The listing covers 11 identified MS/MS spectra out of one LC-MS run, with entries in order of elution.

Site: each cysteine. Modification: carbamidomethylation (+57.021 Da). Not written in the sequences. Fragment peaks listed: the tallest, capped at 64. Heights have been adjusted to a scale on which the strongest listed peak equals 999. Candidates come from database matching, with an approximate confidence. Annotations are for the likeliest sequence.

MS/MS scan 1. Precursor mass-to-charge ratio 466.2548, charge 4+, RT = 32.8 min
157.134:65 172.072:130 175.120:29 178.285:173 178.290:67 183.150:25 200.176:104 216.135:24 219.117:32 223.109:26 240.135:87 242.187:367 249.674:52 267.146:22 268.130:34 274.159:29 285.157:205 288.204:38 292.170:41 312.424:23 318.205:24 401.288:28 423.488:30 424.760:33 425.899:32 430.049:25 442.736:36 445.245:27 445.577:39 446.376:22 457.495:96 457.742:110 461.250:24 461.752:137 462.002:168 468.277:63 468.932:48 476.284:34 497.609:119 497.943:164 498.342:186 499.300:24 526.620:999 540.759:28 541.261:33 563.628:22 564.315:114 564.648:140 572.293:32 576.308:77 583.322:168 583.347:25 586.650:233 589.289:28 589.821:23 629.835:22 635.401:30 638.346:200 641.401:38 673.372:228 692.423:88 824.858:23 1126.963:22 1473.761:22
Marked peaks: 175.120 (y1 +R) | 288.204 (y2 +L) | 401.288 (y3 +I) | 498.342 (y4 +P) | 249.674 (y4(2+)) | 635.401 (y5 +H) | 318.205 (y5(2+)) | 692.423 (y6 +G) | 424.760 (y8(2+) +GV) | 468.277 (y9(2+) +S) | 589.821 (y11(2+) +NE) | 638.346 (y12(2+) +P) | 425.899 (y12(3+)) | 497.609 (y14(3+) +SK) | 526.620 (y15(3+) +S) | 564.315 (y16(3+) +L) | 423.488 (y16(4+)) | 583.322 (y17(3+) +G) | 172.072 (b2 +NG) | 285.157 (b3 +L) | 629.835 (y12-NH3(2+)) | 267.146 (b3-H2O) | 268.130 (b3-NH3) | 461.752 (precursor-H2O(4+)) | 462.002 (precursor-NH3(4+)) | 216.135 (internal SK) | 497.943 (y14(3+)+i) | 564.648 (y16(3+)+i)
Top hit: NGLSSKPNESGVGHPILR (confidence 99%)
Molecular formula: C79H132N26O26

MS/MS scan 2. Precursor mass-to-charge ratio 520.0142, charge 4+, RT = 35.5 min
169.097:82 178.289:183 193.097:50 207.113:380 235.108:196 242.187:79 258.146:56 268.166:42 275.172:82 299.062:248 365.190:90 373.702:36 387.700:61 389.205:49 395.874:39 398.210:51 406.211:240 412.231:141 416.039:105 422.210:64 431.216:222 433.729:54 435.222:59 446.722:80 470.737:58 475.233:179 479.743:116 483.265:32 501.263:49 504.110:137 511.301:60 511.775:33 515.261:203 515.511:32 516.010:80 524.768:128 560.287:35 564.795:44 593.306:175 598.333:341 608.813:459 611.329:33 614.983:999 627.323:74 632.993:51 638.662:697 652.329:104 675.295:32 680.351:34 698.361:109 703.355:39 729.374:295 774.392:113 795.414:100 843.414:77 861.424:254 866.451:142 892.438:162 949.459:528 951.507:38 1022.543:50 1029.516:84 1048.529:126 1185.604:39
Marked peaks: 275.172 (y2 +QK) | 412.231 (y3 +H) | 511.301 (y4 +V) | 598.333 (y5 +S) | 729.374 (y6 +M) | 365.190 (y6(2+)) | 892.438 (y7 +Y) | 446.722 (y7(2+)) | 949.459 (y8 +G) | 475.233 (y8(2+)) | 1048.529 (y9 +V) | 524.768 (y9(2+)) | 560.287 (y10(2+) +A) | 608.813 (y11(2+) +P) | 406.211 (y11(3+)) | 652.329 (y12(2+) +S) | 435.222 (y12(3+)) | 614.983 (y18(3+)) | 638.662 (y19(3+) +A) | 235.108 (b2 +YA) | 703.355 (b7) | 774.392 (b8 +A) | 387.700 (b8(2+)) | 861.424 (b9 +S) | 431.216 (b9(2+)) | 479.743 (b10(2+) +P) | 1029.516 (b11 +A) | 515.261 (b11(2+)) | 564.795 (b12(2+) +V) | 1185.604 (b13 +G) | 593.306 (b13(2+)) | 258.146 (y2-NH3) | 843.414 (b9-H2O) | 422.210 (b9-H2O(2+)) | 470.737 (b10-H2O(2+)) | 207.113 (a2) | 515.511 (precursor-H2O(4+)) | 169.097 (internal PA) | 268.166 (internal PAV)
Top hit: YAGRPASASPAVGYMSVHQK (confidence 99%)
Molecular formula: C91H141N27O27S

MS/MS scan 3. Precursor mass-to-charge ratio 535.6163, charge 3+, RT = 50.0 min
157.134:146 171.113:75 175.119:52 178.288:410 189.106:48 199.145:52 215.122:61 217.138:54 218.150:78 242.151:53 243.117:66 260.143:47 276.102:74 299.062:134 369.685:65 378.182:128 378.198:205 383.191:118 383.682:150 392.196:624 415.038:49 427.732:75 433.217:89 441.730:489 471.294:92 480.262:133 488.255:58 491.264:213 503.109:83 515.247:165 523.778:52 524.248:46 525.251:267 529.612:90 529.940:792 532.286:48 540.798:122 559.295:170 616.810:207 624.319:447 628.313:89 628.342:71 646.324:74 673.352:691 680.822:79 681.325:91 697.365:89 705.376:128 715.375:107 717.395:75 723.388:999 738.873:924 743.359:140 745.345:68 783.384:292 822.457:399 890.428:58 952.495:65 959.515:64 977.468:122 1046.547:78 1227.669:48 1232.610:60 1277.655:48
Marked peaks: 218.150 (y2 +AK) | 378.182 (y3 +C) | 525.251 (y4 +F) | 624.319 (y5 +V) | 723.388 (y6 +V) | 822.457 (y7 +V) | 959.515 (y8 +H) | 480.262 (y8(2+)) | 1046.547 (y9 +S) | 523.778 (y9(2+)) | 1232.610 (y11 +DA) | 616.810 (y11(2+)) | 673.352 (y12(2+) +L) | 738.873 (y13(2+) +M) | 260.143 (b2 +KM) | 488.255 (b4 +LD) | 559.295 (b5 +A) | 646.324 (b6 +S) | 783.384 (b7 +H) | 392.196 (b7(2+)) | 441.730 (b8(2+) +V) | 491.264 (b9(2+) +V) | 540.798 (b10(2+) +V) | 1227.669 (b11 +F) | 243.117 (b2-NH3) | 628.313 (b6-H2O) | 383.191 (b7-H2O(2+)) | 383.682 (b7-NH3(2+)) | 433.217 (b8-NH3(2+)) | 532.286 (b10-NH3(2+)) | 529.612 (precursor-H2O(3+)) | 529.940 (precursor-NH3(3+)) | 199.145 (internal VV)
Top hit: KMLDASHVVVFCAK (confidence 99%)
Molecular formula: C71H117N19O19S2

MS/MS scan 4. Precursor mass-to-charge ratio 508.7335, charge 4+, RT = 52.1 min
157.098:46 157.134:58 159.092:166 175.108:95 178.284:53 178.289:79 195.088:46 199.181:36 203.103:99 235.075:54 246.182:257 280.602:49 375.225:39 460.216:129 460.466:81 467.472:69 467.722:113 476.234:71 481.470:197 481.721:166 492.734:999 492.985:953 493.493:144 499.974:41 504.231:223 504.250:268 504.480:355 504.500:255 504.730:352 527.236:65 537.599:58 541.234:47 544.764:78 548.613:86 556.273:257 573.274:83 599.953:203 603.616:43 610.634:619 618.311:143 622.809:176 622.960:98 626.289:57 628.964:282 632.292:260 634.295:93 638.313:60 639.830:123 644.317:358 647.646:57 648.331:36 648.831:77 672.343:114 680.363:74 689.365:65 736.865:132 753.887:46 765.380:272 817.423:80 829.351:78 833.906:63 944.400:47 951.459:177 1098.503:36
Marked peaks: 246.182 (y2 +VK) | 375.225 (y3 +E) | 618.311 (y5 +NE) | 765.380 (y6 +F) | 951.459 (y7 +W) | 476.234 (y7(2+)) | 544.764 (y8(2+) +H) | 573.274 (y9(2+) +G) | 622.809 (y10(2+) +V) | 672.343 (y11(2+) +V) | 736.865 (y12(2+) +E) | 833.906 (y14(2+) +GH) | 556.273 (y14(3+)) | 599.953 (y15(3+) +M) | 628.964 (y16(3+) +S) | 235.075 (b2 +M[+15.9949]S) | 280.602 (b5(2+) +MGH) | 944.400 (b9) | 541.234 (b10(2+) +H) | 829.351 (b14(2+)) | 467.722 (y7-NH3(2+)) | 492.734 (precursor-CH4SO(4+)) | 504.231 (precursor-H2O(4+)) | 504.480 (precursor-NH3(4+)) | 159.092 (imm. W) | 492.985 (precursor-CH4SO(4+)+i) | 504.730 (precursor-NH3(4+)+i)
Top hit: M[+15.9949]SMGHEVVGHWFNEEVK (confidence 85%) or MSM[+15.9949]GHEVVGHWFNEEVK (confidence 10%)
The site of the modification is ambiguous.
Molecular formula: C89H130N24O27S2

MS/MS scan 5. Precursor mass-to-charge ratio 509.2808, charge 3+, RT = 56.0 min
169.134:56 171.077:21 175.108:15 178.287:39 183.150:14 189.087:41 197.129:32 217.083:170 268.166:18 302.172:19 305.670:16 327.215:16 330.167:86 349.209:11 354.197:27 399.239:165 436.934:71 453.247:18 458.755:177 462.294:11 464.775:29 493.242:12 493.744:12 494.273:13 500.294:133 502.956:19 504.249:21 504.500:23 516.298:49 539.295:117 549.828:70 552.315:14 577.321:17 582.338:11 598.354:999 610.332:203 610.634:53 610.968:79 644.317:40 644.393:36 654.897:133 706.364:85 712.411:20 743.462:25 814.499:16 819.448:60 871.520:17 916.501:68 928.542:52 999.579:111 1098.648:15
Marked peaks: 349.209 (y3 +TTK) | 175.108 (y3(2+)) | 462.294 (y4 +I) | 577.321 (y5 +D) | 706.364 (y6 +E) | 819.448 (y7 +L) | 916.501 (y8 +P) | 458.755 (y8(2+)) | 494.273 (y9(2+) +A) | 327.215 (b3 +RGL) | 539.295 (b5 +PD) | 610.332 (b6 +A) | 305.670 (b6(2+)) | 354.197 (b7(2+) +P) | 582.338 (a6) | 268.166 (internal GLP)
Top hit: RGLPDAPLEDITTK (confidence 99%)
Molecular formula: C66H112N18O23
Likely also present: TDIPVAGGAVKPLMR, charge 3, m/z 508.96; its peaks: 217.083 (b2) | 330.167 (b3) | 516.298 (y4) | 644.393 (y5) | 743.462 (y6) | 814.499 (y7) | 871.520 (y8) | 928.542 (y9) | 999.579 (y10) | 1098.648 (y11)

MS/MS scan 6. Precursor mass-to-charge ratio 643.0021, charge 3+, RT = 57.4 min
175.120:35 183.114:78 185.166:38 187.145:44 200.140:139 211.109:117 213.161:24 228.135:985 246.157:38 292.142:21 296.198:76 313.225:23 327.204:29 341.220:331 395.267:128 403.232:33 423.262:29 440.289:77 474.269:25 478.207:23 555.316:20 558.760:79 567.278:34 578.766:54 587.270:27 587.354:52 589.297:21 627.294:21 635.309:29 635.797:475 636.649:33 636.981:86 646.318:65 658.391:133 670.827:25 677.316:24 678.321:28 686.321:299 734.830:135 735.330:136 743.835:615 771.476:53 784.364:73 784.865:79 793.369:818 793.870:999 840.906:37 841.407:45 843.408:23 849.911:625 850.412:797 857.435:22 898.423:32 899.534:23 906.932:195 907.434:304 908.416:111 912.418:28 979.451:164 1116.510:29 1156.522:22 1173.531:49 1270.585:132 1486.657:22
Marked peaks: 175.120 (y1 +R) | 246.157 (y2 +A) | 474.269 (y4 +ID) | 587.354 (y5 +I) | 658.391 (y6 +A) | 771.476 (y7 +I) | 899.534 (y8 +Q) | 1156.522 (b9) | 578.766 (b9(2+)) | 635.309 (b10(2+) +I) | 670.827 (b11(2+) +A) | 187.145 (a2)
Top hit: TLPHYCQQQIAIIDAR (confidence 90%)
Molecular formula: C84H135N25O25S

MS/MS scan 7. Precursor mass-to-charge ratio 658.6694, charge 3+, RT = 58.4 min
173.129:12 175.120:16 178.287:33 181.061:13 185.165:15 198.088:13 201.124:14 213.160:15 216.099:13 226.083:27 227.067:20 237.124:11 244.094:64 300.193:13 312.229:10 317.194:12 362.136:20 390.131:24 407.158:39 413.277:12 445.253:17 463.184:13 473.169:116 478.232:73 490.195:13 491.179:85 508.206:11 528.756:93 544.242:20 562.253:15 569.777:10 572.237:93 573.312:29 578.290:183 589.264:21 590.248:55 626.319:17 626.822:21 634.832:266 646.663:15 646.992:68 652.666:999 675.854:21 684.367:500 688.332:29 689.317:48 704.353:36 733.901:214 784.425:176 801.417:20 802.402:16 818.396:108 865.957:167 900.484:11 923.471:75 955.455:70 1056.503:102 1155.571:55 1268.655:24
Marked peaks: 175.120 (y1 +R) | 317.194 (y3 +AA) | 445.253 (y4 +Q) | 573.312 (y5 +Q) | 704.353 (y6 +M) | 818.396 (y7 +N) | 955.455 (y8 +H) | 478.232 (y8(2+)) | 1056.503 (y9 +T) | 528.756 (y9(2+)) | 1155.571 (y10 +V) | 578.290 (y10(2+)) | 1268.655 (y11 +I) | 634.832 (y11(2+)) | 684.367 (y12(2+) +V) | 733.901 (y13(2+) +V) | 784.425 (y14(2+) +T) | 865.957 (y15(2+) +Y) | 923.471 (y16(2+) +D) | 244.094 (b2 +QD) | 407.158 (b3 +Y) | 508.206 (b4 +T) | 569.777 (y10-NH3(2+)) | 626.319 (y11-NH3(2+)) | 675.854 (y12-NH3(2+)) | 226.083 (b2-H2O) | 227.067 (b2-NH3) | 390.131 (b3-NH3) | 490.195 (b4-H2O) | 491.179 (b4-NH3) | 589.264 (b5-H2O) | 590.248 (b5-NH3) | 688.332 (b6-H2O) | 689.317 (b6-NH3) | 801.417 (b7-H2O) | 802.402 (b7-NH3) | 900.484 (b8-H2O) | 626.822 (b11-H2O(2+)) | 216.099 (a2) | 652.666 (precursor-H2O(3+)) | 173.129 (internal TV-CO) | 185.165 (internal VI-CO) | 201.124 (internal TV) | 213.160 (internal VI) | 300.193 (internal TVV) | 312.229 (internal VVI) | 413.277 (internal TVVI)
Top hit: QDYTVVIVTHNMQQAAR (confidence 99%)
Molecular formula: C84H136N26O27S

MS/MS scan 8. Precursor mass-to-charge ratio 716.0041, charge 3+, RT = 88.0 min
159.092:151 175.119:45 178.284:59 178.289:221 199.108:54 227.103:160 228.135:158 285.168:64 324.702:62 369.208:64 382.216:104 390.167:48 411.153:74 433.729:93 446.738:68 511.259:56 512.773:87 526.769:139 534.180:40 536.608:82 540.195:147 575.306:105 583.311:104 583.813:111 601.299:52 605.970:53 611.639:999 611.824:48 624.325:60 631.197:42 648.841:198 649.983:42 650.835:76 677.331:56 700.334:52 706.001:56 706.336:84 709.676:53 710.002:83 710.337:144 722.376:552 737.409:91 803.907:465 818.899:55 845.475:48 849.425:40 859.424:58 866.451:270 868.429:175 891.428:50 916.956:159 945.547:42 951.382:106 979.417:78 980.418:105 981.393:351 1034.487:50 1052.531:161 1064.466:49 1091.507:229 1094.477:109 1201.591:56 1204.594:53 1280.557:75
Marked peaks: 175.119 (y1 +R) | 324.702 (y5(2+)) | 382.216 (y6(2+) +D) | 446.738 (y7(2+) +E) | 511.259 (y8(2+) +E) | 575.306 (y9(2+) +K) | 648.841 (y10(2+) +F) | 722.376 (y11(2+) +F) | 803.907 (y12(2+) +Y) | 868.429 (y13(2+) +E) | 916.956 (y14(2+) +P) | 611.639 (y14(3+)) | 649.983 (y15(3+) +D) | 411.153 (b4) | 540.195 (b5 +E) | 859.424 (y13-H2O(2+)) | 710.002 (precursor-H2O(3+)) | 390.167 (internal PEY) | 710.337 (precursor-H2O(3+)+i)
Top hit: [-17.0265]-QSDPEYFFKEEDRLFGR (confidence 99%)
Molecular formula: C98H136N24O31

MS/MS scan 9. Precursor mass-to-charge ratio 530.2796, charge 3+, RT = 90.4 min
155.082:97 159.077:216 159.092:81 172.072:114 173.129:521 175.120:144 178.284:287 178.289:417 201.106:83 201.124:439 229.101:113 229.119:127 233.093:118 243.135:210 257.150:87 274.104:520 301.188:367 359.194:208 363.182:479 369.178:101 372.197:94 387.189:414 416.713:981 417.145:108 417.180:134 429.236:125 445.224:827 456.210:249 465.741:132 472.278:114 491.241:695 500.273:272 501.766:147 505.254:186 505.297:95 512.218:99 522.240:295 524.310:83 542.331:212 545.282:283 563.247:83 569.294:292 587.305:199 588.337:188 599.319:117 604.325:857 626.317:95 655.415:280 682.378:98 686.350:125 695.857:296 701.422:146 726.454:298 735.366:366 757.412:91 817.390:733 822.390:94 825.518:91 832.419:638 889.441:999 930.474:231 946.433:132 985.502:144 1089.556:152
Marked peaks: 175.120 (y1 +R) | 363.182 (y3 +GM) | 491.241 (y4 +Q) | 604.325 (y5 +L) | 735.366 (y6 +M) | 832.419 (y7 +P) | 416.713 (y7(2+)) | 889.441 (y8 +G) | 445.224 (y8(2+)) | 501.766 (y9(2+) +I) | 1089.556 (y10 +S) | 545.282 (y10(2+)) | 159.077 (b2 +SA) | 274.104 (b3 +D) | 387.189 (b4 +L) | 500.273 (b5 +I) | 587.305 (b6 +S) | 757.412 (b8 +IG) | 985.502 (b10 +PM) | 369.178 (b4-H2O) | 569.294 (b6-H2O) | 682.378 (b7-H2O) | 359.194 (a4) | 472.278 (a5) | 155.082 (internal GP) | 173.129 (internal IS-CO) | 201.106 (internal PM-CO) | 201.124 (internal IS) | 229.101 (internal PM) | 229.119 (internal DL) | 429.236 (internal DLIS)
Top hit: SADLISIGPMLQGMR (confidence 99%)
Molecular formula: C67H117N19O21S2

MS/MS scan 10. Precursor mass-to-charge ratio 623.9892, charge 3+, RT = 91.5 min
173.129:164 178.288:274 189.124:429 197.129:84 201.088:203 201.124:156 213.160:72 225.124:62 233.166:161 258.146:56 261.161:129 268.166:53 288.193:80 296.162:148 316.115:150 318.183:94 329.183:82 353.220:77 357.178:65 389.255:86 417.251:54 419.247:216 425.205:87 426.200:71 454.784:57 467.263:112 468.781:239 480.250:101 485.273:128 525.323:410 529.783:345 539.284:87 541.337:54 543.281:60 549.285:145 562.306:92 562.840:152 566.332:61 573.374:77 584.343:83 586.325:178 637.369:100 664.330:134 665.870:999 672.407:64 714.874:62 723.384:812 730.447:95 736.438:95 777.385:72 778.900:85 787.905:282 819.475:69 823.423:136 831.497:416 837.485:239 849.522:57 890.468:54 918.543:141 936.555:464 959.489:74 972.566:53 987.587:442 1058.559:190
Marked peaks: 389.255 (y3 +NKK) | 573.374 (y5 +AL) | 972.566 (y8 +NWV) | 665.870 (y11(2+) +PFN) | 723.384 (y12(2+) +D) | 787.905 (y13(2+) +E) | 823.423 (y14(2+) +A) | 549.285 (y14(3+)) | 225.124 (b2 +[-17.0265]-QL) | 296.162 (b3 +A) | 425.205 (b4 +E) | 714.874 (y12-NH3(2+)) | 778.900 (y13-H2O(2+)) | 197.129 (a2) | 268.166 (a3) | 316.115 (internal AED)
Top hit: [-17.0265]-QLAEDPFNNWVALNKK (confidence 90%)
Molecular formula: C86H128N22O25

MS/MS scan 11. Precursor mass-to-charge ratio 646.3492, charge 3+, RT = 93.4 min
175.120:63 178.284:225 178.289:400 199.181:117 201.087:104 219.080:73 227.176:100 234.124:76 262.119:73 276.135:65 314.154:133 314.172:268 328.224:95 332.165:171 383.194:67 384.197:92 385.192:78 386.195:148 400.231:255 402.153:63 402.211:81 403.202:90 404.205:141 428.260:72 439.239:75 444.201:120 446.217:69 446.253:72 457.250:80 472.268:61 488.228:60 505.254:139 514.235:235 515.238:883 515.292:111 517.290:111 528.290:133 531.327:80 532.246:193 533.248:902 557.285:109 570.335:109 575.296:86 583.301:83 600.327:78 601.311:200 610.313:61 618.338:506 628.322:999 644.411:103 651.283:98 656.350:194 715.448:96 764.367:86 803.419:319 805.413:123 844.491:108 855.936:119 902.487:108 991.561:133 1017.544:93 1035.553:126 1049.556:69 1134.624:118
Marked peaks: 175.120 (y1 +R) | 400.231 (y3 +PQ) | 528.290 (y4 +Q) | 656.350 (y5 +Q) | 803.419 (y6 +F) | 402.211 (y6(2+)) | 902.487 (y7 +V) | 1049.556 (y8 +F) | 805.413 (y13(2+)) | 855.936 (y14(2+) +T) | 227.176 (b2 +LL) | 328.224 (b3 +T) | 1035.553 (b9) | 1134.624 (b10 +V) | 1017.544 (b9-H2O) | 199.181 (a2)
Top hit: LLTPSQFTFVFQQPQR (confidence 99%)
Molecular formula: C91H137N23O24

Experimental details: This sample is of Escherichia coli origin. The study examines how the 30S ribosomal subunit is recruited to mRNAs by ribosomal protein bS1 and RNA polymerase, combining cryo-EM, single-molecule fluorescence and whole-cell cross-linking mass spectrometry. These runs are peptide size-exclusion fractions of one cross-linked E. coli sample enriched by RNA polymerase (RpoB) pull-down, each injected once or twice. enzyme=trypsin. Measured on Orbitrap Fusion Lumos (HCD).